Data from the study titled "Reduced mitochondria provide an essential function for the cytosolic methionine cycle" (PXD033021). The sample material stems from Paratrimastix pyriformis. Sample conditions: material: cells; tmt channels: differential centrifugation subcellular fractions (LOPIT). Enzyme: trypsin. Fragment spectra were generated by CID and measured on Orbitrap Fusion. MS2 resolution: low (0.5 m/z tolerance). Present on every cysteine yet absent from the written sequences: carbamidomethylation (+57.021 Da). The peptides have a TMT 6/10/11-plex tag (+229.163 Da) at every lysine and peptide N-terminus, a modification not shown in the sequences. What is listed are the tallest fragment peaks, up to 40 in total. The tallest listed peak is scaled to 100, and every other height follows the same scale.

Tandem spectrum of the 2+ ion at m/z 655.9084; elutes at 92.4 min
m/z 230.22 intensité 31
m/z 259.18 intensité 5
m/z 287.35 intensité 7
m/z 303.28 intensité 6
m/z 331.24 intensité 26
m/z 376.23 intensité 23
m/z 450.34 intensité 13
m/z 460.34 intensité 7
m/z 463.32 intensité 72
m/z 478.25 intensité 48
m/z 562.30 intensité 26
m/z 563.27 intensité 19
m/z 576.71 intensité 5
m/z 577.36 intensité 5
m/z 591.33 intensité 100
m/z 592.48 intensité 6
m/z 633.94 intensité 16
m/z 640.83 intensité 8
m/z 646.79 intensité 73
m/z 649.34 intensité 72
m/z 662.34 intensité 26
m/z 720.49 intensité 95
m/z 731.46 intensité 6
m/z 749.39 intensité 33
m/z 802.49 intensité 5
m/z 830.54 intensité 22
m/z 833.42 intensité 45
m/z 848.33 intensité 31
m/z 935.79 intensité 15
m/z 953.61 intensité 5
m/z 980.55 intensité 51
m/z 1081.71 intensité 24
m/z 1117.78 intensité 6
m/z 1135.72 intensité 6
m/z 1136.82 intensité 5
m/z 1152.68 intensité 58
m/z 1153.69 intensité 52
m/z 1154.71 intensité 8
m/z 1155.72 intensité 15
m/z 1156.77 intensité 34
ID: TFLASVSK (confidence 0.99)
Modified residues: only the fixed ones | Precursor error: +0.8 ppm | Matched intensity: 70% | Backbone bonds with an ion: 7 of 7 | From protein: Thioredoxin domain-containing protein (PAPYR_6745, A0ABQ8UJ37) | Precursor neutral mass: 1309.802 Da | Stretches of unproven order: none
Peak annotations: 591.33 -> b3, 720.49 -> y5, 646.79 -> p-H2O++, 463.32 -> y2, 649.34 -> y4, 980.55 -> y7, 478.25 -> b2, 833.42 -> y6, 749.39 -> b5, 848.33 -> b6, 662.34 -> b4, 562.30 -> y3, 331.24 -> b1, 376.23 -> y1, 830.54 -> b6-H2O, 450.34 -> a2, 460.34 -> b2-H2O, 731.46 -> b5-H2O, 592.48 -> b3 13C, 303.28 -> a1